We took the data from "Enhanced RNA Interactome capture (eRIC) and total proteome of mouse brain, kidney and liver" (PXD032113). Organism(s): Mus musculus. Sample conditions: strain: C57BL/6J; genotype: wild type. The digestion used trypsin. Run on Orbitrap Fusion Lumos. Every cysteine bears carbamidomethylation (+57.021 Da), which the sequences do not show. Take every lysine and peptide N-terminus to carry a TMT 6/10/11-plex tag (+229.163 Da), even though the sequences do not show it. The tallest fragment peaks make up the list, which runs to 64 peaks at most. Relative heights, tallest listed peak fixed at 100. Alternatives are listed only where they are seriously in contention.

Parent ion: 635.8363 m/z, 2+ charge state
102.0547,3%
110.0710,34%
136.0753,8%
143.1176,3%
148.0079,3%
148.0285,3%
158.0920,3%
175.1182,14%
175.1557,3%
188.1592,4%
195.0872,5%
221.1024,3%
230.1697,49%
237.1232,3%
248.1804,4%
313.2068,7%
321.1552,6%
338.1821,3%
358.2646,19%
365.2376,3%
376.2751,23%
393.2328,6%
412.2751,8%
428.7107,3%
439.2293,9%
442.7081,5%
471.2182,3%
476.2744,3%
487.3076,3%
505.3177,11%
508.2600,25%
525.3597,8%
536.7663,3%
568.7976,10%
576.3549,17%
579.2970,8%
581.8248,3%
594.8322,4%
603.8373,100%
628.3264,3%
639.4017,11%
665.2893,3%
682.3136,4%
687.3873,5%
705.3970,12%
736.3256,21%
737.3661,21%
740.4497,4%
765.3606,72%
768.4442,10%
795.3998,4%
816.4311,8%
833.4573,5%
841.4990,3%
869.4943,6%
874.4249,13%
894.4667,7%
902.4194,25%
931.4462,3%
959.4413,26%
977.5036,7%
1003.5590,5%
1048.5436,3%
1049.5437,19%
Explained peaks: 102.0547 (imm(E)) | 136.0753 (imm(Y)) | 158.0920 (y1-NH3+) | 175.1182 (y1+) | 230.1697 (whole tag) | 321.1552 (y2-NH3+) | 338.1821 (y2+) | 412.2751 (b2-CH4SO+) | 439.2293 (y3+) | 476.2744 (b2+) | 525.3597 (b3-CH4SO+) | 603.8373 (p-CH4SO++) | 639.4017 (b4-CH4SO+) | 665.2893 (y5-NH3+) | 682.3136 (y5+) | 768.4442 (b5-CH4SO+) | 795.3998 (y6+) | 869.4943 (b6-CH4SO+) | 894.4667 (y7+)
Candidate: M(ox)VLNETYR (confidence 90%)
Molecular formula: C52[13C]4H92N13[15N]O17S
Mass error: -0.8 ppm
Share of listed intensity explained: 35%
Backbone bonds with an ion: 6 of 7
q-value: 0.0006
Protein match: CCR4-NOT transcription complex subunit 1 (Cnot1, Q6ZQ08)
Neutral mass: 1269.658 Da
Residues the ladder does not order: N4-E5